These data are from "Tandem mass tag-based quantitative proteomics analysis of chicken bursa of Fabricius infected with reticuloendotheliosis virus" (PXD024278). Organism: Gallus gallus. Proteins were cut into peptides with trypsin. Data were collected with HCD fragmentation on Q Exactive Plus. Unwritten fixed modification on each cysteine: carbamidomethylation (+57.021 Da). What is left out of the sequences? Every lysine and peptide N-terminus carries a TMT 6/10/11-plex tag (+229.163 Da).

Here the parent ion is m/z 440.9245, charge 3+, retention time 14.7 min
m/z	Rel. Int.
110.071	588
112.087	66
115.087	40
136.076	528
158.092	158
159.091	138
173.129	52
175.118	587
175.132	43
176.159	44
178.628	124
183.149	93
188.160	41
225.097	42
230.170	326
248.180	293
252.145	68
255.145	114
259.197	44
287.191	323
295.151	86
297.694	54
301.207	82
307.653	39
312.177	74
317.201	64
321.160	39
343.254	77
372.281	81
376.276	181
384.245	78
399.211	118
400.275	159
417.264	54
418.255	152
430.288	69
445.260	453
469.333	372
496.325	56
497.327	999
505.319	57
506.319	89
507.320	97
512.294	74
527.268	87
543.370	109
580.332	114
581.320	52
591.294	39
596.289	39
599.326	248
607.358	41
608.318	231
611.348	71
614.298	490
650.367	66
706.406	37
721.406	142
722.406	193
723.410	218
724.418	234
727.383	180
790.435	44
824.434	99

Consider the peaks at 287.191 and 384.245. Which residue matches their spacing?
Observed difference: 97.054. Matching residue: proline (P). Residue mass: 97.053.

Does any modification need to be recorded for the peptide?
No reportable modification.

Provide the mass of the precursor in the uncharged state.
1319.752 Da = 3 × (m/z − 1.00728).

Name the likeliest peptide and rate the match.
GPLPLSSQHR (almost certain, 99%)

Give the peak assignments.
110.07 -> imm(H), 112.09 -> imm(R-NH3), 158.09 -> y1-NH3, 175.12 -> y1, 230.17 -> tag ion, 259.20 -> a1, 287.19 -> b1, 295.15 -> y2-NH3, 307.65 -> y5(2+), 312.18 -> y2, 384.25 -> b2, 469.33 -> a3, 497.33 -> b3, 527.27 -> y4, 596.29 -> y5-H2O, 614.30 -> y5, 727.38 -> y6, 824.43 -> y7

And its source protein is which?
Matrin-3 (MATR3, A0A8V0XTL6), residues 92 to 101; number of other genes with the same peptide: 1.

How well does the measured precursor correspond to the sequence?
A theoretical m/z of 440.9244 puts the error at +0.3 ppm.